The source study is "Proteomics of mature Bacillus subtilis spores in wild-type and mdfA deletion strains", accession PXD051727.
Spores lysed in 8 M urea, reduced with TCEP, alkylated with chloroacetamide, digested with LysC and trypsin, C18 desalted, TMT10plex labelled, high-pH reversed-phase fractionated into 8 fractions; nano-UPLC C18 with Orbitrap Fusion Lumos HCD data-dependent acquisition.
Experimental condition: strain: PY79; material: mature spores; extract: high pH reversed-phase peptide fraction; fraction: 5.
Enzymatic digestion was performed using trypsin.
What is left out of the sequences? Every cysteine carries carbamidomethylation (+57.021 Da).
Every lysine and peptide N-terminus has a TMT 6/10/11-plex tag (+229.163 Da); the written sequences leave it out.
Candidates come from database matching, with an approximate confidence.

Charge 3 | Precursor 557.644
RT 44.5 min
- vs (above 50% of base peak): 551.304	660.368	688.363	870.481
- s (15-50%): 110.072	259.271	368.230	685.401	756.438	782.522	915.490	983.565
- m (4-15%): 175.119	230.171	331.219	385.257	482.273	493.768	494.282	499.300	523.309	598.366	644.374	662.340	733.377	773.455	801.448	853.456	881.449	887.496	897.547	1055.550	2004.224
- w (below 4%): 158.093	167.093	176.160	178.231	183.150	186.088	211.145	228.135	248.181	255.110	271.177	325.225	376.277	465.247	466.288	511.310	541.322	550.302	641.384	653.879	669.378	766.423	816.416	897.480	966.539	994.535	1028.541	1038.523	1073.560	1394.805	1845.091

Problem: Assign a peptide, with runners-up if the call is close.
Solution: TYGHLNASVNPLR (prob. 99%)

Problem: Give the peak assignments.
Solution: imm H 110.072; y1-NH3 158.093; y1 175.119; internal PL-CO 183.150; internal NA 186.088; internal PL 211.145; internal LN 228.135; cleaved tag 230.171; y2-NH3 271.177; b1 331.219; y3-NH3 368.230; y3 385.257; a2 466.288; y4-NH3 482.273; b7^2 493.768; b2 494.282; y4 499.300; a3 523.309; b3 551.304; y5 598.366; a4 660.368; y12-NH3^2 662.340; y6 685.401; b4 688.363; y7 756.438; a5 773.455; b5 801.448; y8-NH3 853.456; y8 870.481; a6 887.496; b6-H2O 897.480; b6 915.490; y9-NH3 966.539; y9 983.565; b8-H2O 1055.550; b8 1073.560

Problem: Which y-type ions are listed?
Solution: y1, y3, y4, y5, y6, y7, y8 and y9.